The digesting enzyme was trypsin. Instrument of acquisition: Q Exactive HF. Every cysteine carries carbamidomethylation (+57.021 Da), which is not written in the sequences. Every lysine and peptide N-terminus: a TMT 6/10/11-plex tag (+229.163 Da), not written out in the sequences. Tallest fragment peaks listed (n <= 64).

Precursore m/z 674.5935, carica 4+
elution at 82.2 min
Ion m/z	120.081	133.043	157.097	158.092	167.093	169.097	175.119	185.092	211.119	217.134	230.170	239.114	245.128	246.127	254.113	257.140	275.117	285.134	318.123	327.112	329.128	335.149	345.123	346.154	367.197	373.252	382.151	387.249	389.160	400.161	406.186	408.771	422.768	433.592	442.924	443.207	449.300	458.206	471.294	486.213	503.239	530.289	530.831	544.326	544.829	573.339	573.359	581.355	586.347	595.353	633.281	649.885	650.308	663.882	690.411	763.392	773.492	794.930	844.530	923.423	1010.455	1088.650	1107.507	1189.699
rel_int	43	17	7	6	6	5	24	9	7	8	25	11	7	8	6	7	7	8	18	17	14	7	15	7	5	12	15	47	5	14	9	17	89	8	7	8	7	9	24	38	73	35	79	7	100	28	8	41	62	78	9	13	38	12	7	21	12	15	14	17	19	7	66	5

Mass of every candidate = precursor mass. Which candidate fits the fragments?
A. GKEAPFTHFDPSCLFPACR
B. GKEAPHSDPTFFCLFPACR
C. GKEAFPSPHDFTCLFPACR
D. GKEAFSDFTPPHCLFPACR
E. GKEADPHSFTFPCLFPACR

Option A: GKEAPFTHFDPSCLFPACR.

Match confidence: firm
Assigned peaks:
- 544.83: b6++
- 422.77: b4++
- 595.35: b7++
- 503.24: y4
- 1107.51: y9
- 586.35: b7-H2O++
- 387.25: b3++
- 120.08: imm(F)
- 650.31: y5
- 486.21: y4-NH3
- 530.29: b10+++
- 230.17: whole tag
- 471.29: b5++
- 175.12: y1
- 763.39: y6
- 1010.46: y8
- 318.12: y2-NH3
- 923.42: y7
- 133.04: imm(C(cam))
- 327.11: internal-PSC-H2O
- 794.93: b10++
- 345.12: internal-PSC
- 844.53: b4
- 329.13: internal-PAC
- 400.16: internal-HFD
- 773.49: b3
- 663.88: b8++
- 239.11: internal-TH
- 458.21: internal-PSCL
- 185.09: internal-PS
- 633.28: y5-NH3
- 406.19: y3
- 285.13: internal-HF
- 217.13: internal-PF-CO
- 335.15: y2
- 442.92: b8+++
- 157.10: internal-PS-CO
- 245.13: internal-PF
- 211.12: internal-TH-CO
- 1088.65: b6
- 257.14: internal-HF-CO
- 158.09: y1-NH3
- 1189.70: b7
- 389.16: y3-NH3
- 169.10: internal-AP